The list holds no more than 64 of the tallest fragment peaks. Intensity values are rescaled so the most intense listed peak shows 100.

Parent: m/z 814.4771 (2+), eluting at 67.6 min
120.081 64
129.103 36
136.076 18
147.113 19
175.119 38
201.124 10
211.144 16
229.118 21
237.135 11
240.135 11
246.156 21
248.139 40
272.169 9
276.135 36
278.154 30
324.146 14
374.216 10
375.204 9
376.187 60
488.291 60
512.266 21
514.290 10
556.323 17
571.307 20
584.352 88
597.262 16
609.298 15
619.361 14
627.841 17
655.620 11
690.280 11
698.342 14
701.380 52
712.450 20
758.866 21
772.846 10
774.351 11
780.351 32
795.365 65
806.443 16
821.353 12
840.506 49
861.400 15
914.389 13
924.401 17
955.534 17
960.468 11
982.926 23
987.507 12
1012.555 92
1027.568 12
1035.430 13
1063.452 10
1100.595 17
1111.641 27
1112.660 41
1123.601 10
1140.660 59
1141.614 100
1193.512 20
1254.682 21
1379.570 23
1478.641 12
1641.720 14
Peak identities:
129.103  y1-H2O
147.113  y1
278.154  y2
488.291  y4
514.290  b9++
584.352  y5-NH3
619.361  b11++
1027.568  b9
1112.660  a10
1140.660  b10
Sequences that fit:
  RGLKPSC[Propionamide]TIIPLMK (35%)
  other (65%)
Observed mass: 1626.940 Da

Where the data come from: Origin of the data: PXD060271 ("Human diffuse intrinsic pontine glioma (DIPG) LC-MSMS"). The sample analysed here came from Homo sapiens. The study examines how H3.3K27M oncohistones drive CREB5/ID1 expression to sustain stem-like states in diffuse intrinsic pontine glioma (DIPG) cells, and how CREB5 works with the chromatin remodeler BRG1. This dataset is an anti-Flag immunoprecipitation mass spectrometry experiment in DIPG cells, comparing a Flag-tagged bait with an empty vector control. Proteins were cut into peptides with trypsin. The instrument was Q Exactive HF, and the fragmentation method was HCD.